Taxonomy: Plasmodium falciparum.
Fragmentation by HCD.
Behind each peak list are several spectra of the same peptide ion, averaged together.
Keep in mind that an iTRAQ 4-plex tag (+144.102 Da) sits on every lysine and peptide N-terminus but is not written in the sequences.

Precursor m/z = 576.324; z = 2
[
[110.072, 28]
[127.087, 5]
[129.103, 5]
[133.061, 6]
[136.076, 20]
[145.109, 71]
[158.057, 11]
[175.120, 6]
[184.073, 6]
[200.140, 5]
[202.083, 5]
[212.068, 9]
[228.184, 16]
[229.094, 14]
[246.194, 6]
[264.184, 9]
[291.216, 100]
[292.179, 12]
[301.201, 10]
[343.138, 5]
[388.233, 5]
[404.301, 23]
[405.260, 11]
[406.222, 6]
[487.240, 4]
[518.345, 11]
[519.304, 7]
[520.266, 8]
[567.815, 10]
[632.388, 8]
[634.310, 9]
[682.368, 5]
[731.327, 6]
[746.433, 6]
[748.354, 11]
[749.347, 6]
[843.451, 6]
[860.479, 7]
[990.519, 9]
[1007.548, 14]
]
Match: FNNNNIK
Certainty: confident
Formula: C45[13C]6H82N14[15N]2O14
Calculated mass: 1150.6338 Da
Cleavages seen: 6 of 6
Marked peaks: y1 291.216, intact tag 145.109, y2 404.301, int NN 229.094, b1 292.179, b5 748.354, y3 518.345, parent-NH3(2+) 567.815, b4 634.310, a1 264.184, b3 520.266, y4 632.388, y6 860.479, b2 406.222, y5 746.433, b5-NH3 731.327, b5 13C 749.347, int NNN 343.138